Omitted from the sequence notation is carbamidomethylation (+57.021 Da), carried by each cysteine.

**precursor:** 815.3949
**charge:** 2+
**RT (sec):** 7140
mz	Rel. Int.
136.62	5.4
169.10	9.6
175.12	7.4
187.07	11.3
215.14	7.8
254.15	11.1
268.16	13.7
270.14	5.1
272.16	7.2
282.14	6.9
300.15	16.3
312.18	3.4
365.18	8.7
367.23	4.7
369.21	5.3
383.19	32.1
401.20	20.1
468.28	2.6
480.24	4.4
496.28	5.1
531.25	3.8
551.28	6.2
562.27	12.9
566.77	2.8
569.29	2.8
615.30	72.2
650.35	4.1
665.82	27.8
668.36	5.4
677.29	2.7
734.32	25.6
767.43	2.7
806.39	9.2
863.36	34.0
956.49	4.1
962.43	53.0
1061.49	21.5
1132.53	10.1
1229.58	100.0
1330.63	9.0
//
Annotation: 169.10 internal PA; 175.12 y1; 187.07 b2; 215.14 internal IT; 268.16 internal PAV; 270.14 internal TPA; 272.16 a3; 282.14 b3-H2O; 300.15 b3; 312.18 y2; 367.23 internal PAVV; 369.21 internal GITP; 383.19 b4-H2O; 401.20 b4; 480.24 b5-H2O; 496.28 internal PAVVE; 531.25 y9++; 551.28 b6-H2O; 562.27 y4; 566.77 y10++; 569.29 b6; 615.30 y11++; 650.35 b7-H2O; 665.82 y12++; 668.36 b7; 677.29 y5; 734.32 y6; 767.43 b8; 806.39 prec-H2O++; 863.36 y7; 962.43 y8; 1061.49 y9; 1132.53 y10; 1229.58 y11; 1330.63 y12
Top candidate: EGITPAVVEGDSYHR [0.99]
Mods: none
Elemental formula: C70H108N20O25
Precursor error: -2.6 ppm
Share of listed intensity explained: 95%
Cleavages seen: 12 of 14
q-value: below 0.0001
Order taken from the database: E1-G2, S12-Y13

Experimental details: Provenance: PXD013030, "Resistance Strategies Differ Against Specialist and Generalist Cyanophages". Recorded for this sample: organism: Synechococcus; treatment: cyanophage infection. Proteolysis: trypsin. Instrument and fragmentation method: Q Exactive, HCD.